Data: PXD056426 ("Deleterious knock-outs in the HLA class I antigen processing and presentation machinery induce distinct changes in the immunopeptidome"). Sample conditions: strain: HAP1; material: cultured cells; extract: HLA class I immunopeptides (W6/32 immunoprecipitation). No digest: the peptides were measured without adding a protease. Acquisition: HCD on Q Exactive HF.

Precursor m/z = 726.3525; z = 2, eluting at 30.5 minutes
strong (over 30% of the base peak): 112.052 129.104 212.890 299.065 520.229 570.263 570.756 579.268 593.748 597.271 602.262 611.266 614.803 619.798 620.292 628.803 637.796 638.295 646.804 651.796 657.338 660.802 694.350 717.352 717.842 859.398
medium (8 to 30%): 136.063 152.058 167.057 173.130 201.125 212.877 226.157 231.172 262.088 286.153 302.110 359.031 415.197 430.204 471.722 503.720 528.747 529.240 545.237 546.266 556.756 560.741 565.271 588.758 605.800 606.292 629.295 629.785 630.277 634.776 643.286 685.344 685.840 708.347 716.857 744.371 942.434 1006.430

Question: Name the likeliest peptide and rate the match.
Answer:
* REENKSDM(+15.99)NTVL [secure]

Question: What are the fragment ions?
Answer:
231.172 y2
286.153 b2
415.197 b3
430.204 b7^2
503.720 b8^2
529.240 b4
560.741 b9^2
602.262 b10-H2O^2
611.266 b10^2
651.796 b11-H2O^2
657.338 b5
660.802 b11^2
694.350 precursor-CH4SO^2
717.352 precursor-H2O^2
717.842 precursor-NH3^2
744.371 b6
859.398 b7
942.434 b8-CH4SO
1006.430 b8

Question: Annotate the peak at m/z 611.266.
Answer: m/z 611.266 is assigned as b10^2, that is, the first 10 residues (REENKSDMNT), charge 2+.

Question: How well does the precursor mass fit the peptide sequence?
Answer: Calculated m/z: 726.3434; error: +12.6 ppm.